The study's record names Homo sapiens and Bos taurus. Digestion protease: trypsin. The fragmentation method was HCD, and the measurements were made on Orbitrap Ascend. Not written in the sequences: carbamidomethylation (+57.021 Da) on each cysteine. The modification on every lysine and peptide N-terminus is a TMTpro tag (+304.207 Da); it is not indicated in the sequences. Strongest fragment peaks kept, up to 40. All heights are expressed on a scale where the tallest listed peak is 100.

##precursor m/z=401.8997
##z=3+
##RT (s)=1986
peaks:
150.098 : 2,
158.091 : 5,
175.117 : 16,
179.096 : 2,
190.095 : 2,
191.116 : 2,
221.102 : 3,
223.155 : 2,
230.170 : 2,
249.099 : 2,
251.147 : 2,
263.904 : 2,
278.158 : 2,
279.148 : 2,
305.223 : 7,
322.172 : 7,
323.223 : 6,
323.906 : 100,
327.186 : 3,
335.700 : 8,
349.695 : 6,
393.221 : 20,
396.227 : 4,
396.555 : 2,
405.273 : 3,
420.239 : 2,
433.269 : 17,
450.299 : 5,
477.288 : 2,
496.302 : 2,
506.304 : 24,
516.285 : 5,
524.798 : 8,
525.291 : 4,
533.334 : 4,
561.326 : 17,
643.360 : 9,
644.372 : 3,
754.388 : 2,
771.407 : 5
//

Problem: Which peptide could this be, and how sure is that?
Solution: QQHLAFR
Confidence: 0.99
Runners-up: -

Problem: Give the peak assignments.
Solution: 158.09: y1-NH3 | 175.12: y1 | 349.70: b3^2 | 393.22: y3 | 396.23: precursor-NH3^3 | 405.27: a1 | 433.27: b1 | 506.30: y4 | 533.33: a2 | 561.33: b2 | 643.36: y5 | 754.39: y6-NH3

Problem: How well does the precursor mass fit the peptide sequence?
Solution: Since the calculated m/z is 401.9021, the error works out to -6.0 ppm.